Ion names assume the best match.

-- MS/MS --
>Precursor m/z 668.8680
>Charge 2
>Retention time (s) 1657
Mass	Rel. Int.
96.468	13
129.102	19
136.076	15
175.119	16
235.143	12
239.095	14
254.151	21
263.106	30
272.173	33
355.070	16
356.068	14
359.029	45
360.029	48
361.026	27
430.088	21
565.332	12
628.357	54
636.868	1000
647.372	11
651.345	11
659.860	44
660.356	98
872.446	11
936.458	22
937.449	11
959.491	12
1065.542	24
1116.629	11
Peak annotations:
175.119 y(1)
272.173 y(2)
565.332 y(4)
636.868 precursor-CH4SO++
647.372 y(5)-NH3
659.860 precursor-H2O++
660.356 precursor-NH3++
1065.542 b(9)
Ranking:
1. GNQM[+15.9949]ILVHRPR, fairly confident, 90%
PTMs: oxidation on M4; Elemental formula: C56H97N21O15S; Precursor error: +1.6 ppm; Bond coverage: 3 of 10; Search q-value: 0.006; Protein: Basement membrane-specific heparan sulfate proteoglycan core protein (WBGene00099475, A0A8R1YA67); Protein positions: 1461-1471; Organism: Pristionchus pacificus; Precursor neutral mass: 1335.721 Da; Stretches of unproven order: G1-V7, H8-R9

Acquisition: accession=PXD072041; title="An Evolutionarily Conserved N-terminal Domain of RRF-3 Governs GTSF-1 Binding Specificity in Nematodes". Species listed for the study: Caenorhabditis briggsae and Pristionchus pacificus. Gravid adult lysate immunoprecipitation; short SDS-PAGE run, in-gel trypsin digestion, StageTip desalting; nano-LC C18 94 min gradient on Q Exactive Plus, top 10 data-dependent acquisition, label-free quantification with MaxQuant. Conditions of this sample: material: whole animals (gravid adults); genotype: wild type; treatment: IgG control (rabbit IgG); time: adult; extract: immunoprecipitation. Cleaved with trypsin. Acquired on Q Exactive Plus with HCD.